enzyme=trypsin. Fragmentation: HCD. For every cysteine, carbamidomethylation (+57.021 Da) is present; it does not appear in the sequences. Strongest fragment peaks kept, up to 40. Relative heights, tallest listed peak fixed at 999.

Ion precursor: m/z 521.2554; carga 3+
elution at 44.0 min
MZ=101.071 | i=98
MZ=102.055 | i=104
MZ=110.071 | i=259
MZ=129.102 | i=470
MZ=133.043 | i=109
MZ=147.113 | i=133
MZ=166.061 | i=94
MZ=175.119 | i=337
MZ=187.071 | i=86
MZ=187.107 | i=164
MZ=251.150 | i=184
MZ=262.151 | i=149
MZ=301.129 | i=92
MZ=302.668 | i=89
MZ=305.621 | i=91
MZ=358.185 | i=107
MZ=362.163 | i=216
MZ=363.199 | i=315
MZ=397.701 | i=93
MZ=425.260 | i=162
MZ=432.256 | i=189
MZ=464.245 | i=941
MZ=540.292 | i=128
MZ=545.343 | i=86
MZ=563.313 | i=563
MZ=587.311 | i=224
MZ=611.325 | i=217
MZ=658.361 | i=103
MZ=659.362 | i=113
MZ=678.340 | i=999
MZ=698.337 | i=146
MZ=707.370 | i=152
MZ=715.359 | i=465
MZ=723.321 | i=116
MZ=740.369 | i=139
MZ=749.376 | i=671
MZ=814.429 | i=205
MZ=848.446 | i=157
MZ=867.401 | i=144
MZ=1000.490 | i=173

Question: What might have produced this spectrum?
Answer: LHYHGDVEADLHR
P(correct): 99%

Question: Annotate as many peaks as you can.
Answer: 175.119 -> y1 | 110.071 -> immonium H | 611.325 -> y5 | 362.163 -> b6^2+ | 251.150 -> b2 | 425.260 -> y3 | 740.369 -> y6 | 540.292 -> y4 | 723.321 -> b6 | 102.055 -> immonium E

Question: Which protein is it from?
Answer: Adenylate cyclase type 9 (Adcy9, P51830, Mus musculus), residues 1006 to 1018; the same sequence is also encoded elsewhere (other genes: 1).

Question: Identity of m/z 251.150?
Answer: The annotation at m/z 251.150 is b2, which stands for the first 2 residues (LH), charge 1+.

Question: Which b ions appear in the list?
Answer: b2 and b6.